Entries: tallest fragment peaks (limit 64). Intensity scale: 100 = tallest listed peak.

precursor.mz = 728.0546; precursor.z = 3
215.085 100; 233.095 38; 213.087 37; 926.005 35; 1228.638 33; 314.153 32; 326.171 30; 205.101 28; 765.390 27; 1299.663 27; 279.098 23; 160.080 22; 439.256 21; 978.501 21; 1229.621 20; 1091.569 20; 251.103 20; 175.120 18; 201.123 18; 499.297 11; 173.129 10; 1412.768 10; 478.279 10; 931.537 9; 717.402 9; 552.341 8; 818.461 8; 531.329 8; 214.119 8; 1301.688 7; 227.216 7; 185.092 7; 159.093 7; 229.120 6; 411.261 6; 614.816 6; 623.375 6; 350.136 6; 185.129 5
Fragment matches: 175.120 = y1 | 531.329 = y5 | 717.402 = y6 | 818.461 = y7 | 931.537 = y8 | 1091.569 = y9 | 1228.638 = y10 | 614.816 = y10^2+ | 1299.663 = y11 | 1412.768 = y12 | 926.005 = y16^2+ | 233.095 = b2 | 215.085 = b2-H2O | 314.153 = b3-H2O | 205.101 = a2 | 173.129 = internal-TV-CO | 185.092 = internal-PD-CO | 185.129 = internal-LA | 201.123 = internal-TV | 213.087 = internal-PD | 229.120 = internal-DI | 326.171 = internal-PDI | 439.256 = internal-PDII | 552.341 = internal-PDIIL | 623.375 = internal-PDIILA | 159.093 = imm. W
Top hit: MTVPDIILAHC[+57.0215]LTWALTAR (99%)
Modified residues: carbamidomethylation on C11 | Formula: C98H160N26O26S2 | Monoisotopic mass: 2181.1439 Da | Error: -0.9 ppm | Matched intensity: 74% | Cleavages seen: 11 of 18 | From protein: Glutathione S-transferase, N-terminal domain (Pden_2769, A1B5Q9) | Location: 150-168 | Protein's organism: Paracoccus denitrificans | Measured neutral mass: 2181.142 Da

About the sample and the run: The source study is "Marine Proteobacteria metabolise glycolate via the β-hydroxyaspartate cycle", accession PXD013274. Species of origin: Paracoccus denitrificans PD1222. Experimental condition: strain: PD1222; material: cells; time: mid-exponential phase; extract: SDS lysate, tryptic peptides (SP3). The digest was prepared with trypsin. Instrument used: Q Exactive.